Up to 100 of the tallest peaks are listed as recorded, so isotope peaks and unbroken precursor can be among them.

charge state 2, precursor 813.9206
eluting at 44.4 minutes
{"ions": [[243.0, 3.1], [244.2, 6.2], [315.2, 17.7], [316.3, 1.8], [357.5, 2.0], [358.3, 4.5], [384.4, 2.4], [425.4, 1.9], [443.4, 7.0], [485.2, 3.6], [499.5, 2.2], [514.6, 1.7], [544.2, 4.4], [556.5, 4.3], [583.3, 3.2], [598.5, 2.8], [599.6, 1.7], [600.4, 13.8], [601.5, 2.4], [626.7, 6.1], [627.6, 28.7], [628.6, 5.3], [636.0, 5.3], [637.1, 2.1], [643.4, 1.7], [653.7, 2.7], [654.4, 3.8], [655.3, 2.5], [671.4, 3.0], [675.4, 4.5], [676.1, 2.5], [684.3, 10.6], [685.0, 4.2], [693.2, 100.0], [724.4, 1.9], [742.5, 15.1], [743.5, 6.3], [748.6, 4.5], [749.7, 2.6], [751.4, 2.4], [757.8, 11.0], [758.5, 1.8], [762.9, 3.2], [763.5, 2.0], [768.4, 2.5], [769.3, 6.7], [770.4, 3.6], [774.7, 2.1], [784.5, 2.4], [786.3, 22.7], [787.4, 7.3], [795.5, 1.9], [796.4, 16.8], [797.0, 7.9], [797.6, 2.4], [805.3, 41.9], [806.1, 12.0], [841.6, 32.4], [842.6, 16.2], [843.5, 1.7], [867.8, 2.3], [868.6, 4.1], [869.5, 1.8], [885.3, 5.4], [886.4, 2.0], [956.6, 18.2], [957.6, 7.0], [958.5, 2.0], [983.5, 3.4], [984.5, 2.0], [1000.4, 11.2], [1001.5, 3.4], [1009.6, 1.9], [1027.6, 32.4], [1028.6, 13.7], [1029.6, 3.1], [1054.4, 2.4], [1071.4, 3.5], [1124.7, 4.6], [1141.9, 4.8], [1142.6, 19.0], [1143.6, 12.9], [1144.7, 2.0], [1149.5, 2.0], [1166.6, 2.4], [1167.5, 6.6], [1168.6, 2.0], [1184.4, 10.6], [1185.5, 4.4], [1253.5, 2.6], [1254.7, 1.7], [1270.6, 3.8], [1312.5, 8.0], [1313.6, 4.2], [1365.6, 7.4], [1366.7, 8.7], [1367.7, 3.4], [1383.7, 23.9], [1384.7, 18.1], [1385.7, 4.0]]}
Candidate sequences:
* LENQEADAEALKAPK (0.99)
Elemental formula: C69H115N19O26 | Calculated mass: 1625.8261 Da | Error: +0.4 ppm | Share of listed intensity explained: 48% | Backbone bonds with an ion: 9 of 14 | Termini: one end was not made by the enzyme
What each peak is: 693.2 y13++; 805.3 p-H2O++; 627.6 y6 or y12-NH3++; 1383.7 b13; 1142.6 y11; 1384.7 y13; 315.2 y3; 1143.6 y11 iso1; 1000.4 b9; 757.8 y14++; 1184.4 b11; 1366.7 b13-NH3 or y13-H2O; 1312.5 b12; 1365.6 b13-H2O; 443.4 y4; 1167.5 b11-NH3; 244.2 y2; 1185.5 b11 iso1; 1313.6 b12 iso1; 1385.7 y13 iso1; 1270.6 y12; 485.2 b4; 1071.4 b10; 1001.5 b9 iso1; 1166.6 b11-H2O; 1054.4 b10-NH3; 1168.6 b11-NH3 iso1

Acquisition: Experimental condition: organism: Lentimonas sp; material: cells; extract: soluble proteins, in-gel tryptic digest. The protease here was trypsin. Mass spectrometer: LTQ Orbitrap. Fragmentation method: CID. MS2 resolution: low (0.5 m/z tolerance).